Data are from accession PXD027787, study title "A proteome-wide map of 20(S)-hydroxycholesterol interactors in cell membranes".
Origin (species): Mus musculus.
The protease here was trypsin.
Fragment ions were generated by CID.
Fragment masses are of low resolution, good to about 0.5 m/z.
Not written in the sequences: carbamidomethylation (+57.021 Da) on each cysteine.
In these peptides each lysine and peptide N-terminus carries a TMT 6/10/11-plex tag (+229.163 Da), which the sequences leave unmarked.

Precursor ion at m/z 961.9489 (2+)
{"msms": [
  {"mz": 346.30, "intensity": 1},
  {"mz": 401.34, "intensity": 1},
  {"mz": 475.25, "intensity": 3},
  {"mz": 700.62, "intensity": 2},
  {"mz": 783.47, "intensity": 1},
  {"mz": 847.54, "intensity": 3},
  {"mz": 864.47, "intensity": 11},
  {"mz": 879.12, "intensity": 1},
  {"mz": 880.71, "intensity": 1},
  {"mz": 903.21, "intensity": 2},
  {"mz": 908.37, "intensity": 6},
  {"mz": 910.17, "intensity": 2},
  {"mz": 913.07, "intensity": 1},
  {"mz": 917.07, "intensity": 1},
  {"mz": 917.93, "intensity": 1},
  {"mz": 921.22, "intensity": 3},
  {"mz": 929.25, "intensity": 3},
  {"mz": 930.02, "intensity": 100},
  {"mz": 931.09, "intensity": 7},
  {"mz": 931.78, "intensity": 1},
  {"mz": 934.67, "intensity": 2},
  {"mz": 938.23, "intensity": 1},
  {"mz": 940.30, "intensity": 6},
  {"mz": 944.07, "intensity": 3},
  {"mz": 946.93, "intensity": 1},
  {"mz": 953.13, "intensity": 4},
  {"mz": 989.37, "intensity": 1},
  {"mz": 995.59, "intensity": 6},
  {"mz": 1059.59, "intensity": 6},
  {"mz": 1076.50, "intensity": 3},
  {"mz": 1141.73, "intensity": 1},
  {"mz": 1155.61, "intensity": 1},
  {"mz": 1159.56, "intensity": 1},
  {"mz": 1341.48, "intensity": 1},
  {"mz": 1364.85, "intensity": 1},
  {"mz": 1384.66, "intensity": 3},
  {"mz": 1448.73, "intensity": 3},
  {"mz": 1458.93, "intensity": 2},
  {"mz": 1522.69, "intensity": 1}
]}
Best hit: GSTPQM(ox)PDWYNPER (confidence 0.90)
PTMs: oxidation on M6 | Monoisotopic mass: 1921.8832 Da | Error: +0.0 ppm | Explained intensity: 17% | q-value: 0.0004 | From protein: Lymphocyte antigen 75 (Ly75, Q60767) | Protein's organism: Mus musculus | Order not fixed by the main ion series: G1-T3, P4-M6, P7-D8, W9-R14
Assignments: a2 346.30, b3 475.25, b6 847.54, y6 864.47, prec-H2O(2+) 953.13, b8 1059.59, y8 1076.50, y11 1448.73